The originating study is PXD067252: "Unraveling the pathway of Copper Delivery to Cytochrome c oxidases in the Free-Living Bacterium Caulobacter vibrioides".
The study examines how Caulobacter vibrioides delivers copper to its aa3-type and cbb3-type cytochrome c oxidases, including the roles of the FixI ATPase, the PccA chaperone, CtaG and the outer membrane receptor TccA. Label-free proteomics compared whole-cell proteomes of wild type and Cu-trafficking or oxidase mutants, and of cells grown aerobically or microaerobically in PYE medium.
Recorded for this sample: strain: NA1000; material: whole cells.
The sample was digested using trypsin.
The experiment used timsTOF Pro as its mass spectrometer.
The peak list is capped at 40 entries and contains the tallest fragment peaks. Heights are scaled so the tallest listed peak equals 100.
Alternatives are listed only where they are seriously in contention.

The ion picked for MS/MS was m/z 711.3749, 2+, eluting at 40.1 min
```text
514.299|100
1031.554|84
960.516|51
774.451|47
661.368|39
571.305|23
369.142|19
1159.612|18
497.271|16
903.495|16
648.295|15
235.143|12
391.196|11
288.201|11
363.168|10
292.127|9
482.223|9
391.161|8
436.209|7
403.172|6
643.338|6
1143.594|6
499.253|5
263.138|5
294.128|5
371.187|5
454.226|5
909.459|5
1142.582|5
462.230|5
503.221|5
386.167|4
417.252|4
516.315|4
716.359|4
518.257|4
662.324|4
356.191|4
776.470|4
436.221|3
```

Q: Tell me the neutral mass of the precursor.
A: It comes to 1420.735 Da, via (m/z − 1.00728) × 2.

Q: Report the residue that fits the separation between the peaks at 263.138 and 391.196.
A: The interval measures 128.058 and matches glutamine (Q), residue mass 128.059.

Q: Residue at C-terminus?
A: Arginine, symbol R.

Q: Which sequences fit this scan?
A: VYQAGELFPELR
Certainty: very strong, 99%
Other candidates: none

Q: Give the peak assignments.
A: a2 at 235.143 | b2 at 263.138 | y2 at 288.201 | int YQA at 363.168 | int QAGE at 386.167 | b3 at 391.196 | y4-NH3 at 497.271 | y4 at 514.299 | y10-H2O++ at 571.305 | b6 at 648.295 | y5 at 661.368 | y6 at 774.451 | y7 at 903.495 | y8 at 960.516 | y9 at 1031.554 | y10-NH3 at 1142.582 | y10-NH3 iso1 at 1143.594 | y10 at 1159.612

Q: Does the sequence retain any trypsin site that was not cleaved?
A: No missed sites.

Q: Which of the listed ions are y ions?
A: y2, y4, y5, y6, y7, y8, y9 and y10.

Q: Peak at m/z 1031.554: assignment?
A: At m/z 1031.554 the ion is y9, which denotes the last 9 residues (AGELFPELR), charge 1+.